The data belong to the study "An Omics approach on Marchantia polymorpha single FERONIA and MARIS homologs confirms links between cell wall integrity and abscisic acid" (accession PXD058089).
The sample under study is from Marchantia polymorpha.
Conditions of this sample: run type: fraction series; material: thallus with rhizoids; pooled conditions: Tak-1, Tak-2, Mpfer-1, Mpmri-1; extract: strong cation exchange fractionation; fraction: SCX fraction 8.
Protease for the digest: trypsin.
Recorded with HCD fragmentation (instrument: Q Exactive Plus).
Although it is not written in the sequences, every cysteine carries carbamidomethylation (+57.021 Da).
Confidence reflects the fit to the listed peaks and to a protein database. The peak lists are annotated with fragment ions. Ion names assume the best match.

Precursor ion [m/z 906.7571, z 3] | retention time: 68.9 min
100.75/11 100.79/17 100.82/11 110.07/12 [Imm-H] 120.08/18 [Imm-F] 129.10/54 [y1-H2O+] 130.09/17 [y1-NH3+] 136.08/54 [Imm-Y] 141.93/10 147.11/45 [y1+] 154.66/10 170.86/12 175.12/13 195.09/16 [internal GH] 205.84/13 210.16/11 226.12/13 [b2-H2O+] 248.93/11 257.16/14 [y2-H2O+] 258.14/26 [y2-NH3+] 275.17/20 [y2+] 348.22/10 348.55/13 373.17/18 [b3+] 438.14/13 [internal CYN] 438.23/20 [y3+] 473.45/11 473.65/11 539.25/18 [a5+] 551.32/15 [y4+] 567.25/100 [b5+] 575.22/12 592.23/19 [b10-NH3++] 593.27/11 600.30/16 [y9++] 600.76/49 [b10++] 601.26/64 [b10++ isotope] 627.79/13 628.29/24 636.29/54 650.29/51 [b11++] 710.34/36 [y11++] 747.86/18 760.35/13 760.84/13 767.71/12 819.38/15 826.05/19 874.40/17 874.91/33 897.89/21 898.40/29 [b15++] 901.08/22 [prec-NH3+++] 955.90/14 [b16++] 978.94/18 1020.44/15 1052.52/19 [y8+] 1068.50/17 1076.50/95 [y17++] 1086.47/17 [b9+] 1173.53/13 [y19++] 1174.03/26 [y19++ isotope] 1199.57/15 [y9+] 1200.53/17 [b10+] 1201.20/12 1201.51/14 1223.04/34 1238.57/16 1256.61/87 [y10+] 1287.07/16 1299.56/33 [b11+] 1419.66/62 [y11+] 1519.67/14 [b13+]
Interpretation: DKEGHPVCYNVYGFEDKELYQK
Chance of being right: 0.99
Modified residues: only the fixed ones
Intensity explained: 67%
Bond coverage: 14 of 21
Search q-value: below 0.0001